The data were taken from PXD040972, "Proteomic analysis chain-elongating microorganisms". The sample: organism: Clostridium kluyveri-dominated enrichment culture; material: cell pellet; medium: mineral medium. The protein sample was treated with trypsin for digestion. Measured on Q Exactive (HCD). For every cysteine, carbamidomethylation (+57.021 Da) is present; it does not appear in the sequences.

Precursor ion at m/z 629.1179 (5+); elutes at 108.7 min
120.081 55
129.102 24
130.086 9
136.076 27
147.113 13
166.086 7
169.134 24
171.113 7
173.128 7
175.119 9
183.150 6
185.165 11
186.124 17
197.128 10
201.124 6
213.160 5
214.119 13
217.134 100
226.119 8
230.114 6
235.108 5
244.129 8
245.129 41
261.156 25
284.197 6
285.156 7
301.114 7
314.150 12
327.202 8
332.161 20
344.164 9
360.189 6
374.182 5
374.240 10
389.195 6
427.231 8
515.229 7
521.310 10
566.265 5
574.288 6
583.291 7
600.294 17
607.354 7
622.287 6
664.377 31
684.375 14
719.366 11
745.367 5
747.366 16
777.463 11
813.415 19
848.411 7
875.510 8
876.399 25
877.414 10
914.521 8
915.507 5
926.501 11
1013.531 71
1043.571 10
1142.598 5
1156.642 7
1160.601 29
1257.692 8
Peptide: MTRPNFEPVM(+15.99)NTAELHTIEHLGATFLR (fairly high, 90%)
Modifications: oxidation on M10 | Elemental formula: C138H217N39O41S2 | Error: -0.1 ppm | Explained intensity: 27% | Bond coverage: 12 of 26
Explained peaks:
120.08 imm(F)
175.12 y1
230.11 internal GAT
344.16 internal PVM(+15.99)
374.18 b6++
389.20 b3
600.29 b5
607.35 y5
664.38 y6
719.37 a6
747.37 b6
777.46 y7
848.41 a7
876.40 b7
914.52 y8
1043.57 y9
1156.64 y10
1257.69 y11